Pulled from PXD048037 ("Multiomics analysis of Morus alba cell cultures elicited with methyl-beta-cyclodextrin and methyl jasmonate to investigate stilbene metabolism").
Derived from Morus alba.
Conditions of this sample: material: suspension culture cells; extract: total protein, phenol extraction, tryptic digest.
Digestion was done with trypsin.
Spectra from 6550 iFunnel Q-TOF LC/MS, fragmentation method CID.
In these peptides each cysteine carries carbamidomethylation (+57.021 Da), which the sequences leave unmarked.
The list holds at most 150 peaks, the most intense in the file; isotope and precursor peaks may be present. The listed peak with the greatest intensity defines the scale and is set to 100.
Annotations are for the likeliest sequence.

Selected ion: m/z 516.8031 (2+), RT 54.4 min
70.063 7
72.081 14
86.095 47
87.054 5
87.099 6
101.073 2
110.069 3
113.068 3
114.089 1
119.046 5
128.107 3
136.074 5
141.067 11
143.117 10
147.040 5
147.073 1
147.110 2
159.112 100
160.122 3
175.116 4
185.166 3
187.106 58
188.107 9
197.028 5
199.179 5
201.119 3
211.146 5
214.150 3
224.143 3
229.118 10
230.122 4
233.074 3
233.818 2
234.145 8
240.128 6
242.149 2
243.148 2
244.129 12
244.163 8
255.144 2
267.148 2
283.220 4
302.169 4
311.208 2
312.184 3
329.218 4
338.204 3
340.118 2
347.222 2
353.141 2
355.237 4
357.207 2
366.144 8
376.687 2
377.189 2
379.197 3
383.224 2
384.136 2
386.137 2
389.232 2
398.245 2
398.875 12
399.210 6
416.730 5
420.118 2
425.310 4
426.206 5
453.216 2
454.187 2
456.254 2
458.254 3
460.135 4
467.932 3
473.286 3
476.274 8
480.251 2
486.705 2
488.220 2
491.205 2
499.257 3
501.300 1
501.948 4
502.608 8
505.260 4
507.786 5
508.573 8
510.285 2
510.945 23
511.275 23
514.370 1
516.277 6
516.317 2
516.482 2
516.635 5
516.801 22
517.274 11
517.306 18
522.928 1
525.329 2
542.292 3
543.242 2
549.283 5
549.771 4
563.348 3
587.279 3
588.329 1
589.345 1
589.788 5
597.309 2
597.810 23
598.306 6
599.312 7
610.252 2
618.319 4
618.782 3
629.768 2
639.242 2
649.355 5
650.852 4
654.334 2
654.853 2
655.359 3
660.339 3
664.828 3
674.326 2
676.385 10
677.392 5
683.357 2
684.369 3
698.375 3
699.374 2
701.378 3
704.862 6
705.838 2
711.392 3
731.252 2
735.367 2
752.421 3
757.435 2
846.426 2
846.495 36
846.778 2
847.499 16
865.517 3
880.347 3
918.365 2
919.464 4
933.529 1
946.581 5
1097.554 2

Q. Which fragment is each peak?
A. 147.110 is y1, 389.232 is y3, 476.274 is y4, 589.345 is y5, 676.385 is y6, 846.495 is y8, 473.286 is y9^2, 187.106 is b2, 244.129 is b3, 357.207 is b4, 757.435 is b8, 458.254 is y4-H2O, 159.112 is a2, 329.218 is a4, 507.786 is parent-H2O^2, 516.801 is parent^2, 72.081 is imm V, 86.095 is imm L/I, 87.099 is imm L/I M+1, 188.107 is b2 M+1, 517.306 is parent^2 M+1, 677.392 is y6 M+1, 847.499 is y8 M+1

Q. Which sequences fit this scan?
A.
1. SVGLSLSLEK (90%)

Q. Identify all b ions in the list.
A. b2, b3, b4 and b8.

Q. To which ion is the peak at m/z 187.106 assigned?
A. It is b2 at m/z 187.106: the first 2 residues (SV), charge 1+.

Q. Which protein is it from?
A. Homoserine kinase (L484_013723, W9QLK0, Morus notabilis), residues 130 to 139.